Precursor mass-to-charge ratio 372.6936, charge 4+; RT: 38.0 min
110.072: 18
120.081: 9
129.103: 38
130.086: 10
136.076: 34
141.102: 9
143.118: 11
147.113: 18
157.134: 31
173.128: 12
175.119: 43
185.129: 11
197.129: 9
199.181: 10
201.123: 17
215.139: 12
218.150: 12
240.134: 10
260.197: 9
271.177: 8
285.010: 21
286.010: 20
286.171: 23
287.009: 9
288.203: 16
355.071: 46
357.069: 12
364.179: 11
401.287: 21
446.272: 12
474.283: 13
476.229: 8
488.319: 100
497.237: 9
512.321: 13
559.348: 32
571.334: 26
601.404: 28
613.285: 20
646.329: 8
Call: GVPAGLGSHVHWDR
P(correct): 0.90
Next best: none close
Chemical formula: C66H98N22O18
Monoisotopic mass: 1486.7429 Da
Mass error: +1.6 ppm
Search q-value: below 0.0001
Order taken from the database: G1-L6, G7-V10, W12-D13
Annotation:
110.072: 18 imm(H)
120.081: 9 unknown
129.103: 38 a2
130.086: 10 unknown
136.076: 34 unknown
141.102: 9 unknown
143.118: 11 unknown
147.113: 18 unknown
157.134: 31 unknown
173.128: 12 unknown
175.119: 43 y1
185.129: 11 unknown
197.129: 9 unknown
199.181: 10 unknown
201.123: 17 unknown
215.139: 12 unknown
218.150: 12 unknown
240.134: 10 unknown
260.197: 9 unknown
271.177: 8 unknown
285.010: 21 unknown
286.010: 20 unknown
286.171: 23 unknown
287.009: 9 unknown
288.203: 16 unknown
355.071: 46 unknown
357.069: 12 unknown
364.179: 11 unknown
401.287: 21 unknown
446.272: 12 unknown
474.283: 13 unknown
476.229: 8 y3
488.319: 100 unknown
497.237: 9 y8(2+)
512.321: 13 unknown
559.348: 32 unknown
571.334: 26 unknown
601.404: 28 unknown
613.285: 20 y4
646.329: 8 unknown

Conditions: Source species: Moorella thermoacetica ATCC 39073. Sample conditions: strain: ATCC 39073. Enzyme: trypsin. Instrument: Orbitrap Fusion Lumos, HCD.